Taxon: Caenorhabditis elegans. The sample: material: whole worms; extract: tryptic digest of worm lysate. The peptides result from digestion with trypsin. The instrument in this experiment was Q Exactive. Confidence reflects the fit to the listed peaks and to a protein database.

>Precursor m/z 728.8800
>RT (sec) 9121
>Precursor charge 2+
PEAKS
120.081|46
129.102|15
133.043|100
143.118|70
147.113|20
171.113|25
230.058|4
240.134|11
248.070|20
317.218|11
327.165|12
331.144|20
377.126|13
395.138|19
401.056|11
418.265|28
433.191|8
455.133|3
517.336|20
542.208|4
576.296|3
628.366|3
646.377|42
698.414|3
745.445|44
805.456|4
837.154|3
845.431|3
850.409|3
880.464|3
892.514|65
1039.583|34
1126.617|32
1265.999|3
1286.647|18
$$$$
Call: GIC(cam)SFFVEVTGIK
Est. probability: 0.99
PTMs: carbamidomethylation on C3; Calculated mass: 1455.7432 Da; From protein: Peptidase M20 dimerisation domain-containing protein (pes-9, O18000); Protein positions: 212-224; Organism: Caenorhabditis elegans; Precursor neutral mass: 1455.745 Da
Ion assignments: 120.081 is imm. F, 129.102 is y1-H2O, 133.043 is imm. C(cam), 143.118 is a2, 147.113 is y1, 171.113 is b2, 230.058 is internal C(cam)S-H2O, 248.070 is internal C(cam)S, 317.218 is y3, 331.144 is b3, 377.126 is internal C(cam)SF-H2O, 395.138 is internal C(cam)SF, 418.265 is y4, 517.336 is y5, 542.208 is internal C(cam)SFF, 628.366 is y6-H2O, 646.377 is y6, 745.445 is y7, 892.514 is y8, 1039.583 is y9, 1126.617 is y10, 1286.647 is y11